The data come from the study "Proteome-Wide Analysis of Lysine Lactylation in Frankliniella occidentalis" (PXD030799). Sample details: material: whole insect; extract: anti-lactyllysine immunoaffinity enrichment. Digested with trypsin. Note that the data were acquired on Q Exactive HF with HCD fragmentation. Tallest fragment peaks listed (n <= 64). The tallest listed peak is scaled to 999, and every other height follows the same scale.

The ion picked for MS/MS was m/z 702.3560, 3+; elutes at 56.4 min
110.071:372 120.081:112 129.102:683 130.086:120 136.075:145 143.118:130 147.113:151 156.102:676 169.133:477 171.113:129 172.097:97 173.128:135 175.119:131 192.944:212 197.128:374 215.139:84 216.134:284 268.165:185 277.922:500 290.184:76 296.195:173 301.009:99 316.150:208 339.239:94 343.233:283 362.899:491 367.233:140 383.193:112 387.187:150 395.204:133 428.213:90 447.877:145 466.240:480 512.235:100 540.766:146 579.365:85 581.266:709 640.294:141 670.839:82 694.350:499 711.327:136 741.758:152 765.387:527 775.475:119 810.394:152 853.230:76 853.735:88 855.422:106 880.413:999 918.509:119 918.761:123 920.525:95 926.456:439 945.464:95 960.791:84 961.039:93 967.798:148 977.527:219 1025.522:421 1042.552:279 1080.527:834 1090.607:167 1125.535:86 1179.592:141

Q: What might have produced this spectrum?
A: SKPGEVEQAVK[Lactyl]DAIDAGYR [90%]

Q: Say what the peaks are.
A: 175.12: y_1, 395.20: y_3, 466.24: y_4, 581.27: y_5, 694.35: y_6, 765.39: y_7, 383.19: y_7(2+), 880.41: y_8, 1080.53: y_9, 540.77: y_9(2+), 1179.59: y_10, 945.46: y_17(2+), 216.13: b_2, 855.42: b_8, 428.21: b_8(2+), 926.46: b_9, 1025.52: b_10, 670.84: b_12(2+), 143.12: internal AV-CO, 171.11: internal AV, 316.15: internal K[Lactyl]D, 387.19: internal K[Lactyl]DA, 512.24: internal PGEVE, 640.29: internal PGEVEQ, 136.08: imm(Y)

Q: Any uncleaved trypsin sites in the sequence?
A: Zero.

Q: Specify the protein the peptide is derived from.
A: Aldo-keto reductase family 1 member B1 (LOC113211767, A0A6J1T5V8, Frankliniella occidentalis), residues 28 to 46 (other genes whose proteins hold it: 2).